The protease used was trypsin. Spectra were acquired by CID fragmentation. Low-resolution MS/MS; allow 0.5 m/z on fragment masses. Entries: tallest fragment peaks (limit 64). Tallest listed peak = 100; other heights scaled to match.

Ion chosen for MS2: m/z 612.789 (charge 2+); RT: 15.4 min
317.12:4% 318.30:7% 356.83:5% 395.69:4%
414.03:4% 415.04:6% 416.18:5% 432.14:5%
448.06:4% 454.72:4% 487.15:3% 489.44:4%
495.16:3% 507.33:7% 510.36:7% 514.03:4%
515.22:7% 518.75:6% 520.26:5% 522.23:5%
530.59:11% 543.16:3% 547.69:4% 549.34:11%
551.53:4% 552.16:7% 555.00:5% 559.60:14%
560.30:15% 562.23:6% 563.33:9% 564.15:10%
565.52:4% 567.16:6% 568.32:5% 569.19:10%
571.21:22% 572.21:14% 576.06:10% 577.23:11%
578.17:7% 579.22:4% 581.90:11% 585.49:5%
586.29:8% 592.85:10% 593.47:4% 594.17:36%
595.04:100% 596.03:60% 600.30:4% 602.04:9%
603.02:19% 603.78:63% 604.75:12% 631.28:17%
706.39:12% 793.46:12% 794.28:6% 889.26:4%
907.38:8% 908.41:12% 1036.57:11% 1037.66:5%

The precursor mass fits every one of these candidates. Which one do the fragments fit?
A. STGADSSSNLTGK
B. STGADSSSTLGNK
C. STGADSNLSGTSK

B. How many b and y ions match? 9 for A, 11 for B and 9 for C.

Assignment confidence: 0.99
Assigned peaks: 317.12 b4; 318.30 y3; 432.14 b5; 515.22 y5-NH3; 603.78 precursor-H2O^2; 706.39 y7; 793.46 y8; 907.38 b10; 908.41 y9; 1036.57 y11; 1037.66 y11 isotope